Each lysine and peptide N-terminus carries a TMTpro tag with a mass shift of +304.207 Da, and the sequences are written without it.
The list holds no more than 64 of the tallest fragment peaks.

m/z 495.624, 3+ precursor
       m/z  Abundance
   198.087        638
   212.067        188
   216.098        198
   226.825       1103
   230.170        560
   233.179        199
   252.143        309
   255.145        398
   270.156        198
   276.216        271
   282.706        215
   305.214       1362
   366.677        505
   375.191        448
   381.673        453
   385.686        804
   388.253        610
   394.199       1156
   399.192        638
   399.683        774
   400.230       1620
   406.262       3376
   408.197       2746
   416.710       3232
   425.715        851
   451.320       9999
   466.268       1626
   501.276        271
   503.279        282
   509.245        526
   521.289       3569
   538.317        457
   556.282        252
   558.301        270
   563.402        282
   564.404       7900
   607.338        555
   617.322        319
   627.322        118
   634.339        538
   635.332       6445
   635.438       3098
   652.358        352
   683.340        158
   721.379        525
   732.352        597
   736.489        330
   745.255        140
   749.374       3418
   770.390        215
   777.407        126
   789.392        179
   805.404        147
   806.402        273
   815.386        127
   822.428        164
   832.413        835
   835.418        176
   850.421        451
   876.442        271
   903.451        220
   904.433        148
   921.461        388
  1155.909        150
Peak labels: 451.32 (y1 +K) | 564.40 (y2 +L) | 282.71 (y2^2) | 635.44 (y3 +A) | 736.49 (y4 +T) | 406.26 (b1 +T) | 521.29 (b2 +D) | 635.33 (b3 +N) | 749.37 (b4 +N) | 850.42 (b5 +T) | 921.46 (b6 +A) | 503.28 (b2-H2O) | 617.32 (b3-H2O) | 732.35 (b4-NH3) | 832.41 (b5-H2O) | 903.45 (b6-H2O) | 904.43 (b6-NH3) | 607.34 (a3) | 721.38 (a4) | 822.43 (a5) | 198.09 (internal NT-H2O) | 216.10 (internal NT) | 305.21 (cleaved tag)
Putative peptide: TDNNTALK (prob. 99%)
Modifications: only the fixed ones
Elemental formula: C51[13C]14H111N13[15N]4O21
Cleavages seen: 7 of 7
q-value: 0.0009
Observed mass: 1483.850 Da
Order taken from the database: none

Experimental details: Peptides were generated by digestion with trypsin. Spectrometer: Orbitrap Fusion Lumos.